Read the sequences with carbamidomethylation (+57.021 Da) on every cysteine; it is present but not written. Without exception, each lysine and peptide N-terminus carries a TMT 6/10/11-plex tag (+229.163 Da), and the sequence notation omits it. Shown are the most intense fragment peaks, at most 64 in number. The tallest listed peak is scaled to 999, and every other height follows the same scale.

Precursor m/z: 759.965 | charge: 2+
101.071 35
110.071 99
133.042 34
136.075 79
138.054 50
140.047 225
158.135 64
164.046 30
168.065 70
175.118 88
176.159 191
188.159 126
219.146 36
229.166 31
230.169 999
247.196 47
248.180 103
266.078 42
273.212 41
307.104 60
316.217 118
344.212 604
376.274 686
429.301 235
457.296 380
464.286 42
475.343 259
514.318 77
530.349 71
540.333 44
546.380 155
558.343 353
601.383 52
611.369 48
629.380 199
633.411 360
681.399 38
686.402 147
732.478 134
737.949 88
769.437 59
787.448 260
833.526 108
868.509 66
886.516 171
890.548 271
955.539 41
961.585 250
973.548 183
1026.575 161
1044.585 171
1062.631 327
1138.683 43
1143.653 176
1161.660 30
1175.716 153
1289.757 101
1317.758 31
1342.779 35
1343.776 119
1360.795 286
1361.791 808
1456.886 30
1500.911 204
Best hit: NLTAGTVSAVK
Chance of being right: 0.99
Modifications: only the fixed ones | Calculated monoisotopic mass: 1517.9183 Da | Matched intensity: 68% | Protein's organism: Nematostella vectensis | Residues whose order the peaks leave open: none
Fragment annotation: 230.169 cleaved tag | 316.217 a1 | 344.212 b1 | 376.274 y1 | 429.301 a2 | 457.296 b2 | 475.343 y2 | 530.349 a3 | 540.333 b3-H2O | 546.380 y3 | 558.343 b3 | 601.383 a4 | 611.369 b4-H2O | 629.380 b4 | 633.411 y4 | 686.402 b5 | 732.478 y5 | 769.437 b6-H2O | 787.448 b6 | 833.526 y6 | 868.509 b7-H2O | 886.516 b7 | 890.548 y7 | 955.539 b8-H2O | 961.585 y8 | 973.548 b8 | 1026.575 b9-H2O | 1044.585 b9 | 1062.631 y9 | 1143.653 b10 | 1175.716 y10

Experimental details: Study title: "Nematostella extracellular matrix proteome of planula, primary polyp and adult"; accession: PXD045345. Species sampled: Nematostella vectensis. Experimental condition: material: decellularized mesoglea (extracellular matrix). The proteins had been digested by trypsin. The data come from Q Exactive.